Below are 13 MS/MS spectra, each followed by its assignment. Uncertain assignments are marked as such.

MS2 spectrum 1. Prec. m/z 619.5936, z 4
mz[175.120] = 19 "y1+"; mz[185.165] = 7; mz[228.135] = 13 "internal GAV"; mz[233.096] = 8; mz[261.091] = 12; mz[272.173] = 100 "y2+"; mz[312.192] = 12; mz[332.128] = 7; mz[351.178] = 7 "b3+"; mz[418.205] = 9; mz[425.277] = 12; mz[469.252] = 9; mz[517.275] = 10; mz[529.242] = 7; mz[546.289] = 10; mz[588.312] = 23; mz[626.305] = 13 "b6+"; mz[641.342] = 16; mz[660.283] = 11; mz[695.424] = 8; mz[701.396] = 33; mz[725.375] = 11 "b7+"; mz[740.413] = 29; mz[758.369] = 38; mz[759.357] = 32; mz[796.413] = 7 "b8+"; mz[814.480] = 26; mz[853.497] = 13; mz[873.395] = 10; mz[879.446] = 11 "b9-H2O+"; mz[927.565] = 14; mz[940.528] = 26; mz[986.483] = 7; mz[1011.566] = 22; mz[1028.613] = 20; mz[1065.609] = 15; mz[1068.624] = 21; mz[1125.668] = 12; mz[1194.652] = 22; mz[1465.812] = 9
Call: VNHFGAVATLEGLRPLLAAGTDPR
Chance of being right: 90%
Alternatives: none
Mods: none
Elemental formula: C110H179N33O32
Share of listed intensity explained: 26%
Bond coverage: 6 of 23
Species: Streptomyces rimosus
Residues whose order the peaks leave open: V1-H3, F4-A6, T9-D22

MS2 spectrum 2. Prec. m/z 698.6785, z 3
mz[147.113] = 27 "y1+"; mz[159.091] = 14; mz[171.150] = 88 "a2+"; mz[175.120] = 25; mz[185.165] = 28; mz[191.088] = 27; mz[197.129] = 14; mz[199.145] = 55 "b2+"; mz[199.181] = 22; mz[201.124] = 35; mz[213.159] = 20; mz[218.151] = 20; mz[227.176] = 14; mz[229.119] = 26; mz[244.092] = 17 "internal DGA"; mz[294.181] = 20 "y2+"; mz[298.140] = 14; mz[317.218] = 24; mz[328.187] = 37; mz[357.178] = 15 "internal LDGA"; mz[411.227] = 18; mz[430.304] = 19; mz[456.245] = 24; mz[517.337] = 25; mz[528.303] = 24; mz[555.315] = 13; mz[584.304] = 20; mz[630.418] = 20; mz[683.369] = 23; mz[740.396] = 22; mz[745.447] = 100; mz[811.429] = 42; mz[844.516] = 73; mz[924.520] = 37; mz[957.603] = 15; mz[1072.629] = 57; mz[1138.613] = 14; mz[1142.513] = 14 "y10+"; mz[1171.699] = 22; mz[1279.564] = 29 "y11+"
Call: VVLLDGAFHEVDSSEMAFK
Chance of being right: 90%
Alternatives: none
Mods: none
Elemental formula: C94H144N22O30S
Share of listed intensity explained: 23%
Bond coverage: 5 of 18
Species: Streptomyces rimosus
Residues whose order the peaks leave open: L3-F8, E10-A17

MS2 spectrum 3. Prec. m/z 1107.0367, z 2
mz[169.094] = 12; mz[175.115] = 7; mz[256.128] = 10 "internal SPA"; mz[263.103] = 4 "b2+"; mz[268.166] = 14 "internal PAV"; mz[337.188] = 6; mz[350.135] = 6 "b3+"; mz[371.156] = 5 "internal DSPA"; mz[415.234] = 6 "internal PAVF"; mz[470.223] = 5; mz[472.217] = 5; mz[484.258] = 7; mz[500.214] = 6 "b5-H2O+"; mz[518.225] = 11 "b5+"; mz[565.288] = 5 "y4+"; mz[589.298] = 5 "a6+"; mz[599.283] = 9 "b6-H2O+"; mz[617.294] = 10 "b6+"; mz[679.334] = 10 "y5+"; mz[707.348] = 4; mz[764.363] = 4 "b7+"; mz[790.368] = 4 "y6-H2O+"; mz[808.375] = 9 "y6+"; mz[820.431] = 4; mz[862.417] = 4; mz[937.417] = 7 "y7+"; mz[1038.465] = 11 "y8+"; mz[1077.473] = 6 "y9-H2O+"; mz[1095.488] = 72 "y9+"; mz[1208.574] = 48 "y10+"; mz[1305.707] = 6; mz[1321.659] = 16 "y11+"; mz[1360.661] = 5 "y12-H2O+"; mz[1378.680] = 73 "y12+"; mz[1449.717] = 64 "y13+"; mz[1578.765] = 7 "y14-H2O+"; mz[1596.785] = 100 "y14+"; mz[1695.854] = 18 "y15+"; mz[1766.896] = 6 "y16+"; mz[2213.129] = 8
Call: FDSPAVFAGLLGTEENGFWR
Chance of being right: 99%
Alternatives: none
Mods: none
Elemental formula: C103H145N25O30
Share of listed intensity explained: 89%
Bond coverage: 15 of 19
Species: Streptomyces rimosus
Residues whose order the peaks leave open: F1-D2, G17-R20

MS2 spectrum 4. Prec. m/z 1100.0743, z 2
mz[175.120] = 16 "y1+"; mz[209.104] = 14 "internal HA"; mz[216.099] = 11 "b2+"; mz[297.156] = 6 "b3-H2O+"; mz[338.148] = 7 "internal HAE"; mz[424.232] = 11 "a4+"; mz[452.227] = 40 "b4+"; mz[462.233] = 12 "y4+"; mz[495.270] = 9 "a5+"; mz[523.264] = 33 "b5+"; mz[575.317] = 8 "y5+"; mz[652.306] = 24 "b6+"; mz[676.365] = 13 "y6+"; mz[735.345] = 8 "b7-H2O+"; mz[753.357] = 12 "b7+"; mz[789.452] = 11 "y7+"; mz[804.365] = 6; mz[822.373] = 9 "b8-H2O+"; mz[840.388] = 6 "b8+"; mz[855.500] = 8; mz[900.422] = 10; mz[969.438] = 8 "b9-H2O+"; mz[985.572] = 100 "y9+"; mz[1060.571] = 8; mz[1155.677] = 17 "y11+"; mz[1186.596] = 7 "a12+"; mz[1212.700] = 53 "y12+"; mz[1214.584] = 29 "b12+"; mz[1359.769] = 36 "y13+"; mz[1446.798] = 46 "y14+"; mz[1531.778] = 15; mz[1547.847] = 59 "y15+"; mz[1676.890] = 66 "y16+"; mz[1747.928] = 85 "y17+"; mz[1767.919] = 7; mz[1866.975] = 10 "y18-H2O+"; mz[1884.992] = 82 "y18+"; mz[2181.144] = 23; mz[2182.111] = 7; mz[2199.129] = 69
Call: NTVHAETSFGGIPVLTLGTER
Chance of being right: 99%
Alternatives: none
Mods: none
Elemental formula: C96H155N27O32
Share of listed intensity explained: 85%
Bond coverage: 15 of 20
Species: Streptomyces rimosus
Residues whose order the peaks leave open: N1-T2, G11-I12, P13-V14, G18-E20

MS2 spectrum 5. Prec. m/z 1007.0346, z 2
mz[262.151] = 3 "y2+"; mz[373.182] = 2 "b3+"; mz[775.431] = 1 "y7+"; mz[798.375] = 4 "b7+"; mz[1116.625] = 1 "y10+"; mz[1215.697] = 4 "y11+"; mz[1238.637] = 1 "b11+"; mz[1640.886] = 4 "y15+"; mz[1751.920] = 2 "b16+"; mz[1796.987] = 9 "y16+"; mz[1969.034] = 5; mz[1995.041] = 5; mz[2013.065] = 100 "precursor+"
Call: TDRPVNDVVIESVVVESR
Chance of being right: 90%
Alternatives: none
Mods: none
Elemental formula: C85H145N25O31
Share of listed intensity explained: 93%
Bond coverage: 6 of 17
Species: Streptomyces rimosus
Residues whose order the peaks leave open: T1-D2, P4-D7, V9-E11, S12-E16, S17-R18

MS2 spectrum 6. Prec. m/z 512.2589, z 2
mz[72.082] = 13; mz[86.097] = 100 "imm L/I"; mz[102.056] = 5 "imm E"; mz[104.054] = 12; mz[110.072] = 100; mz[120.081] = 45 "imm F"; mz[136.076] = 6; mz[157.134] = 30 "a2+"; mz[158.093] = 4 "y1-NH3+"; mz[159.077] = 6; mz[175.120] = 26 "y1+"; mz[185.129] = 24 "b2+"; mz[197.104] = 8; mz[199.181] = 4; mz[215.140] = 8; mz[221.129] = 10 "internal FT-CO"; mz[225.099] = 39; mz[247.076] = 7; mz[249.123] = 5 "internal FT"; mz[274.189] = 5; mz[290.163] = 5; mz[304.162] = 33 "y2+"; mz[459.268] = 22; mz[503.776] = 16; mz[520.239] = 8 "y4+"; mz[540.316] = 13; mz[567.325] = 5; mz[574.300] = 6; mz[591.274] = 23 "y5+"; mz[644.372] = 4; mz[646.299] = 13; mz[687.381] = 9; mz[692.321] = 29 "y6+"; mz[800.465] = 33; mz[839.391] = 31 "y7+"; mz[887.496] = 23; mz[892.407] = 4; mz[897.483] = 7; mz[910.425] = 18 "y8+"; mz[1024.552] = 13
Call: IAFTATDER
Chance of being right: 99%
Alternatives: none
Mods: none
Elemental formula: C44H70N12O16
Share of listed intensity explained: 51%
Bond coverage: 7 of 8
Species: Streptomyces rimosus
Residues whose order the peaks leave open: T6-D7

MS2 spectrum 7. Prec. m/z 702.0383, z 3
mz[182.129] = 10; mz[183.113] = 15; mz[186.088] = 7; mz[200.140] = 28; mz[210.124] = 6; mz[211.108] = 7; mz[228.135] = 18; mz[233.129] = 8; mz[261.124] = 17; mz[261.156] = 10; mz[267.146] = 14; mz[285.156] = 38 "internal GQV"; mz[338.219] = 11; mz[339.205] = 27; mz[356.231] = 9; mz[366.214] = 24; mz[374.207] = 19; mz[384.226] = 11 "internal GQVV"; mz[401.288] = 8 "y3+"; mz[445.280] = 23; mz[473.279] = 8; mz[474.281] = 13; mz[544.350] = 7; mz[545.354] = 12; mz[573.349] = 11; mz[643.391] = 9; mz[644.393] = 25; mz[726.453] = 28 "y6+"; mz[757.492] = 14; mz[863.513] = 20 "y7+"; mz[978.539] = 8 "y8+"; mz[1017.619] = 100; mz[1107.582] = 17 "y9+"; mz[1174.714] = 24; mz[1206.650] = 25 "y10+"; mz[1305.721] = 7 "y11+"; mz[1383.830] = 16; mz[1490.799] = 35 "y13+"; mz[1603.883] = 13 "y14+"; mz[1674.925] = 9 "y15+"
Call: AAGTEAIGQVVEDHPLDLLR
Chance of being right: 99%
Alternatives: none
Mods: none
Elemental formula: C91H150N26O31
Share of listed intensity explained: 31%
Bond coverage: 10 of 19
Species: Streptomyces rimosus
Residues whose order the peaks leave open: A1-E5, G8-Q9, P15-D17, L18-R20

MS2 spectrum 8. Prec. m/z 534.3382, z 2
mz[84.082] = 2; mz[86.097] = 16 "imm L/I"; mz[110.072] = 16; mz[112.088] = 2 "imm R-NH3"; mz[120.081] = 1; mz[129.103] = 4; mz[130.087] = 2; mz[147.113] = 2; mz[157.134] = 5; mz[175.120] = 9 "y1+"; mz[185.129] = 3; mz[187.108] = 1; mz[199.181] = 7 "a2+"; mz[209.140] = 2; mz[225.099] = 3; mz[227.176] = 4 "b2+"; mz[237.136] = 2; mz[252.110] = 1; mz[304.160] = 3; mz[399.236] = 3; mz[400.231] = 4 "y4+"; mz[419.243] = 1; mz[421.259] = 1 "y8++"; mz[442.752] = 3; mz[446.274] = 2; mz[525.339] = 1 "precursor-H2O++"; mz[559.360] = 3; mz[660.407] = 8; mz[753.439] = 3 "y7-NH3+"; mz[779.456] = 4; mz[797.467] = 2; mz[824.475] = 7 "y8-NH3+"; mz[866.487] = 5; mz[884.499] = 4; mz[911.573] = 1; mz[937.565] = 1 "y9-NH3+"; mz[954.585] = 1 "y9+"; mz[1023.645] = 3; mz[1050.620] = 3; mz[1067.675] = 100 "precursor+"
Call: LLATLRPAGR
Chance of being right: 90%
Alternatives: none
Mods: none
Elemental formula: C47H86N16O12
Share of listed intensity explained: 64%
Bond coverage: 4 of 9
Species: Streptomyces rimosus
Residues whose order the peaks leave open: A3-R6, P7-G9

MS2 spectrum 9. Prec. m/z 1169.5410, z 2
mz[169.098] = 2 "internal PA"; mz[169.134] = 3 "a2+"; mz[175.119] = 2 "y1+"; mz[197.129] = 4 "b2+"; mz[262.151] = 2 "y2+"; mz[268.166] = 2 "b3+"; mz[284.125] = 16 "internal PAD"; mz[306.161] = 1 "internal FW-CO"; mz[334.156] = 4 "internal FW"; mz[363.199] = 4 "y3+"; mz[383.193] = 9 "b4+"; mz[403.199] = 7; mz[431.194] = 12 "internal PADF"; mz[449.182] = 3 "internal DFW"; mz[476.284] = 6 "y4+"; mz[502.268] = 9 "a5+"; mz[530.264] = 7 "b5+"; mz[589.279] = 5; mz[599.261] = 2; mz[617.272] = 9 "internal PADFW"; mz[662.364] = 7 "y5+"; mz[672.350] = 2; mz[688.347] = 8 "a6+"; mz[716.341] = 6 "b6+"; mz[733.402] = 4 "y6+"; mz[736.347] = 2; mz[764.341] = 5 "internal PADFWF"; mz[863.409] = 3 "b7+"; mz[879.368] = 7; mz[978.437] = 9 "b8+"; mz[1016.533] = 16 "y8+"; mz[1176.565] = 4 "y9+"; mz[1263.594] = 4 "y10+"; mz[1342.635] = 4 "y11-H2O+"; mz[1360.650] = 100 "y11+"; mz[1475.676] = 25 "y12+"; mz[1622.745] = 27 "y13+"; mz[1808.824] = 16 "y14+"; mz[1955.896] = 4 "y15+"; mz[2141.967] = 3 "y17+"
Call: VPADFWFDPSC(cam)PWAWLTSR
Chance of being right: 99%
Alternatives: none
Mods: carbamidomethylation on C11
Elemental formula: C112H148N26O28S
Share of listed intensity explained: 93%
Bond coverage: 16 of 18
Species: Streptomyces rimosus
Residues whose order the peaks leave open: V1-P2, P12-W13

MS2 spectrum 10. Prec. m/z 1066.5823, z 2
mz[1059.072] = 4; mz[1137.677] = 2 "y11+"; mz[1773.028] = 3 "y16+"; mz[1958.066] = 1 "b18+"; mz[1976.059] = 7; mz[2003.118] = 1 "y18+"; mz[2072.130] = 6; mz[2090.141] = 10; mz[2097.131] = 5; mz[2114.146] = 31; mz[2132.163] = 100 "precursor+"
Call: ETERPRPEPGVGQIQIAVR
Chance of being right: 60%
Alternatives: none

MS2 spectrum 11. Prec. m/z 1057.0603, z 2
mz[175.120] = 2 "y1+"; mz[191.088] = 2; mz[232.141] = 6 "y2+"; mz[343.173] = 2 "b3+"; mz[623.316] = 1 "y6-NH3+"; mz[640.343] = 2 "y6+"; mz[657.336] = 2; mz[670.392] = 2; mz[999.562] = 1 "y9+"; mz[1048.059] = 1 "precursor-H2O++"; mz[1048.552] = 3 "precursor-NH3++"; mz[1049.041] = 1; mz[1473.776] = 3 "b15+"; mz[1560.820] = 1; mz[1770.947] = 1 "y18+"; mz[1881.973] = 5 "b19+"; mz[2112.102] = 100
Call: RADVEAALSGSGFLVPPVDGR
Chance of being right: 90%
Alternatives: none
Mods: none
Elemental formula: C92H149N27O30
Share of listed intensity explained: 20%
Bond coverage: 5 of 20
Species: Streptomyces rimosus
Residues whose order the peaks leave open: R1-D3, V4-G12, F13-V15, P16-D19

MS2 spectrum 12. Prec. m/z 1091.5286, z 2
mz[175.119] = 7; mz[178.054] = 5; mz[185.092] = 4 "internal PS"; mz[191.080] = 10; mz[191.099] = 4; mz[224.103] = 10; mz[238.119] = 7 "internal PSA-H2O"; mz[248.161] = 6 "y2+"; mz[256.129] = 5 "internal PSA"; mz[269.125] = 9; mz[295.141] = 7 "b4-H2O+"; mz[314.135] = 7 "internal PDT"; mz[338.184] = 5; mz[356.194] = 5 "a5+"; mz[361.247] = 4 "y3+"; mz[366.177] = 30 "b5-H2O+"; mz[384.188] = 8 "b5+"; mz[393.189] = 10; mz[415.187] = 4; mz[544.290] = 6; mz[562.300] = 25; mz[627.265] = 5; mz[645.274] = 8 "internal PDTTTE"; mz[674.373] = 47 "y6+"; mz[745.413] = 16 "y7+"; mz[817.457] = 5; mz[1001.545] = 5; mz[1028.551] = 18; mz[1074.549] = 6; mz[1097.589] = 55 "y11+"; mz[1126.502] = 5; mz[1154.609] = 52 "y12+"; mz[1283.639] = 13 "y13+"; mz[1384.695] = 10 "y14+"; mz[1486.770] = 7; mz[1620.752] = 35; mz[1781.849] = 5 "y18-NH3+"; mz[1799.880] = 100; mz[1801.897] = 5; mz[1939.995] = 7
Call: AGPSAPDTTTEGPPSAAPTDLTK
Chance of being right: 90%
Alternatives: none
Mods: none
Elemental formula: C92H148N24O37
Share of listed intensity explained: 50%
Bond coverage: 9 of 22
Species: Streptomyces rimosus
Residues whose order the peaks leave open: A1-A5, P6-T9, P13-A16, P18-D20, T22-K23

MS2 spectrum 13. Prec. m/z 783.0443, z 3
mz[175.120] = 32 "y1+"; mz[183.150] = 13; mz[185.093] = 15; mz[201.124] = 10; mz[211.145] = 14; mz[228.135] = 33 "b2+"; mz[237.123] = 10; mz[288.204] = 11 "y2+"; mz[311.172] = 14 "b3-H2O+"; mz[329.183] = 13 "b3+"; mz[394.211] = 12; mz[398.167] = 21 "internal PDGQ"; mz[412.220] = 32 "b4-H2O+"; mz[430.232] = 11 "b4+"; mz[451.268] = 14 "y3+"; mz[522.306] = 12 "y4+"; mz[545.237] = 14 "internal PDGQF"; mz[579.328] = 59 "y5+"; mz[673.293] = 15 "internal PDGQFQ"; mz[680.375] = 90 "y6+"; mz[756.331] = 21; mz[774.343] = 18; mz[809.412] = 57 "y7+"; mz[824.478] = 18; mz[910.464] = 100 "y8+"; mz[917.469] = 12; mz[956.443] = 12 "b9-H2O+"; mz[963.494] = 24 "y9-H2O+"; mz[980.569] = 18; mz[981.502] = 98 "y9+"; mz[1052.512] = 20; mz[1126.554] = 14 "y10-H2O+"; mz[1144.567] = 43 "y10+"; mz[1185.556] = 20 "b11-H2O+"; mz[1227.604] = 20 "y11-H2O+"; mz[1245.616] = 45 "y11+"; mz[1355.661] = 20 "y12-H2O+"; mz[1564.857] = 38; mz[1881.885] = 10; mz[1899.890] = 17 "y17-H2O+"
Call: LNTTPDGQFQTYATETGAYIR
Chance of being right: 99%
Alternatives: none
Mods: none
Elemental formula: C103H155N27O36
Share of listed intensity explained: 79%
Bond coverage: 14 of 20
Species: Streptomyces rimosus
Residues whose order the peaks leave open: L1-N2, P5-Q10

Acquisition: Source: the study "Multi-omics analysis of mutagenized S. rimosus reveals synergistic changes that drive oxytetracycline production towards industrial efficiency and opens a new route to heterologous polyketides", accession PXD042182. Species sampled: Streptomyces rimosus subsp. rimosus. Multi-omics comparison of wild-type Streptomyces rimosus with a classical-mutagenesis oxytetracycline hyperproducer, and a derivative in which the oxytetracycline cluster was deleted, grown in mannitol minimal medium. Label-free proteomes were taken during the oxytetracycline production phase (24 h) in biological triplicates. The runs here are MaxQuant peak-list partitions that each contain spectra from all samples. Digestion protease: trypsin. What were the spectra measured on? Q Exactive HF. Charge deconvolution was applied to those fragments whose charge was readable.